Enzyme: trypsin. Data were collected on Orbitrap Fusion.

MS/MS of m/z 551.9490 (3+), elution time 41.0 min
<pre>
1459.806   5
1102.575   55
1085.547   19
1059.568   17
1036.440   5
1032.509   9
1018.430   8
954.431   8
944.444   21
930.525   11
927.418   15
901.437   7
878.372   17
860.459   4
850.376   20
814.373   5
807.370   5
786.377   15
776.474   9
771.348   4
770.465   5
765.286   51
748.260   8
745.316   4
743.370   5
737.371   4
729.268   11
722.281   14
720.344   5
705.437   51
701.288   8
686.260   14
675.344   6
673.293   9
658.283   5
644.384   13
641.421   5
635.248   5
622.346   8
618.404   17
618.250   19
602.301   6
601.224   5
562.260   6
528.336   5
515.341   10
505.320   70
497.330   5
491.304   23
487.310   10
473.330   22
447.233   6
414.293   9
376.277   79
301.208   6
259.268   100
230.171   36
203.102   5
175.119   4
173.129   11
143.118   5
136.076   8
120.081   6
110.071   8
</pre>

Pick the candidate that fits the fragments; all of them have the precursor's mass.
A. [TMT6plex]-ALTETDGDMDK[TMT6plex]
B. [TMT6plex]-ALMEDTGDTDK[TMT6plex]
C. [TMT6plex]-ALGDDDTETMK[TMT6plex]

Result: A, [TMT6plex]-ALTETDGDMDK[TMT6plex].

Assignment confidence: 0.99
Fragment matches: {"230.171": "intact tag", "301.208": "b(1)", "376.277": "y(1)", "414.293": "b(2)", "491.304": "y(2)", "497.330": "b(3)-H2O", "515.341": "b(3)", "622.346": "y(3)", "644.384": "b(4)", "720.344": "y(4)-NH3", "737.371": "y(4)", "860.459": "b(6)", "1032.509": "b(8)"}